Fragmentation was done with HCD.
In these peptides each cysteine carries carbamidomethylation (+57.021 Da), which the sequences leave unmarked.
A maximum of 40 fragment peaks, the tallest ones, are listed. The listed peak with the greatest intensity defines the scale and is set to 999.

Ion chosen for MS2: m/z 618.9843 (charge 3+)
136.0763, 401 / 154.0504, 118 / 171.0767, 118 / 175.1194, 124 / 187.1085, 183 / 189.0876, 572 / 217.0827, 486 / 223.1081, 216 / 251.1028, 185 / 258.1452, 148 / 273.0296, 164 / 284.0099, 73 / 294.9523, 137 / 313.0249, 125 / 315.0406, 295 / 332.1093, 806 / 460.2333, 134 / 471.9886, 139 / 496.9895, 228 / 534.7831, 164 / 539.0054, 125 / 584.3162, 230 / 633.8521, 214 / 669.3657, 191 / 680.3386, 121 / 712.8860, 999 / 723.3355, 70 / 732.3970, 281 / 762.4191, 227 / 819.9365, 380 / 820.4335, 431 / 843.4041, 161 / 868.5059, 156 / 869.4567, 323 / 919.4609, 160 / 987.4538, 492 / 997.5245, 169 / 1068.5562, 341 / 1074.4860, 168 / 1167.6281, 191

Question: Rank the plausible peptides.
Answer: SEDVSAVVAQHSLTQQR
Reliability: 0.99

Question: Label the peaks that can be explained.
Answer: 175.1194: y1 | 187.1085: int VS | 189.0876: a2 | 217.0827: b2 | 258.1452: int VSA | 332.1093: b3 | 534.7831: y9^2 | 584.3162: y10^2 | 633.8521: y11^2 | 669.3657: y12^2 | 712.8860: y13^2 | 732.3970: y6 | 762.4191: y14^2 | 819.9365: y15^2 | 820.4335: y15^2 iso1 | 869.4567: y7 | 997.5245: y8 | 1068.5562: y9 | 1167.6281: y10

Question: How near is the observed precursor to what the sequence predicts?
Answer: That is an error of +4.3 ppm, since the calculated m/z is 618.9817.

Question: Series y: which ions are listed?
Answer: y1, y6, y7, y8, y9, y10, y11, y12, y13, y14 and y15.

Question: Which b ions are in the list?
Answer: b2 and b3.

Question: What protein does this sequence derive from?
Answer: E3 ubiquitin-protein ligase RNF146 (RNF146, Q9NTX7), residues 296 to 312.